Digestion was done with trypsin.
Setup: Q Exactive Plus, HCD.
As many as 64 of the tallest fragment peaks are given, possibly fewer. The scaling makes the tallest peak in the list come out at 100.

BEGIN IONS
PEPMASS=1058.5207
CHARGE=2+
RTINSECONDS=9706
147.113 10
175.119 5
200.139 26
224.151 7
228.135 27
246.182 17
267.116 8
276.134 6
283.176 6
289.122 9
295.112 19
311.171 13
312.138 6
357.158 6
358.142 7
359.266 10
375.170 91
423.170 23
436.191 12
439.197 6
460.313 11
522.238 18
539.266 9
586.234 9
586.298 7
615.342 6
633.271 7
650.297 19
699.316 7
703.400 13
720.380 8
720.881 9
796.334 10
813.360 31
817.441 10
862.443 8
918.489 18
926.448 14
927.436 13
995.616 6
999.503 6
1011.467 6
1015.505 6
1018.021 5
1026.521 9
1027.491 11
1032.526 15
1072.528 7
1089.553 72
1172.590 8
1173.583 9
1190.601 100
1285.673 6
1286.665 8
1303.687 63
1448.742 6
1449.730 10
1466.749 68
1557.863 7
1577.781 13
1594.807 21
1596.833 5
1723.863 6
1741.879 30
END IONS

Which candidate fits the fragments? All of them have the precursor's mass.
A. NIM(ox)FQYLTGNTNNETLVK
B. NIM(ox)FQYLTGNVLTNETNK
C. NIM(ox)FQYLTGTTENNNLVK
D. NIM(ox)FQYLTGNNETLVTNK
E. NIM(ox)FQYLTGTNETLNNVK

NIM(ox)FQYLTGNTNNETLVK, candidate A.

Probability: 0.99
Matched peaks: 147.113 -> y1; 200.139 -> a2; 228.135 -> b2; 246.182 -> y2; 267.116 -> int. M(ox)F-CO; 276.134 -> int. FQ; 295.112 -> int. M(ox)F; 311.171 -> b3-CH4SO; 357.158 -> b3-H2O; 358.142 -> b3-NH3; 359.266 -> y3; 375.170 -> b3; 423.170 -> int. M(ox)FQ; 439.197 -> int. FQY; 460.313 -> y4; 522.238 -> b4; 586.234 -> int. M(ox)FQY; 586.298 -> b5-CH4SO; 633.271 -> b5-NH3; 650.297 -> b5; 703.400 -> y6; 796.334 -> b6-NH3; 813.360 -> b6; 817.441 -> y7; 862.443 -> y15-H2O 2+; 918.489 -> y8; 926.448 -> b7; 999.503 -> a8; 1015.505 -> y9-NH3; 1026.521 -> precursor-CH4SO 2+; 1027.491 -> b8; 1032.526 -> y9; 1072.528 -> y10-NH3; 1089.553 -> y10; 1172.590 -> y11-H2O; 1173.583 -> y11-NH3; 1190.601 -> y11; 1285.673 -> y12-H2O; 1286.665 -> y12-NH3; 1303.687 -> y12; 1448.742 -> y13-H2O; 1449.730 -> y13-NH3; 1466.749 -> y13; 1577.781 -> y14-NH3; 1594.807 -> y14; 1723.863 -> y15-H2O; 1741.879 -> y15